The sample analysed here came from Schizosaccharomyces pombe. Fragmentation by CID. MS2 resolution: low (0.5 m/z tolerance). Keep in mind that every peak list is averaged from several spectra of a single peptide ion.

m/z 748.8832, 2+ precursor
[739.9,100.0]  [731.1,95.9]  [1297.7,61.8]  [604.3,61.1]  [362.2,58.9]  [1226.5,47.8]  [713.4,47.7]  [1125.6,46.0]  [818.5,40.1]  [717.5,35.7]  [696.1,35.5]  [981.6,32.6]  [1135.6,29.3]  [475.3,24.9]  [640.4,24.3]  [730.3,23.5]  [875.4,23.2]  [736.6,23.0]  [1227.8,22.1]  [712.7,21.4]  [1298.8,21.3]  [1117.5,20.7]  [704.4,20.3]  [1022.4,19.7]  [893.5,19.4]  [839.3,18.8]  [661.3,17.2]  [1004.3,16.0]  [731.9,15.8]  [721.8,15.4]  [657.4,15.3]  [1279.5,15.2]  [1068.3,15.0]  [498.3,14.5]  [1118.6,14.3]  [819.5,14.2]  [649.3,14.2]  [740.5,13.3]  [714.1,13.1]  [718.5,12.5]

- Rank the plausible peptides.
  AQATGSYTIEISQK, probability 0.99

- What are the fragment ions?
  362.2 = y3 | 475.3 = y4 | 498.3 = b6-H2O | 604.3 = y5 | 640.4 = y12-H2O^2 | 649.3 = y12^2 | 661.3 = b7-H2O | 704.4 = y13-H2O^2 | 713.4 = y13^2 | 717.5 = y6 | 718.5 = y6 13C | 739.9 = precursor-H2O^2 | 818.5 = y7 | 819.5 = y7 13C | 875.4 = b9-H2O | 893.5 = b9 | 981.6 = y8 | 1022.4 = b10 | 1117.5 = b11-H2O | 1125.6 = y10 | 1135.6 = b11 | 1226.5 = y11 | 1297.7 = y12 | 1298.8 = y12 13C

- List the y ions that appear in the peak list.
  y3, y4, y5, y6, y7, y8, y10, y11, y12 and y13.

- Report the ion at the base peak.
  m/z 739.9: precursor-H2O^2, the whole peptide after loss of water.

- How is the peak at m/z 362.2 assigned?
  You are looking at y3 at m/z 362.2, which corresponds to the last 3 residues (SQK), charge 1+.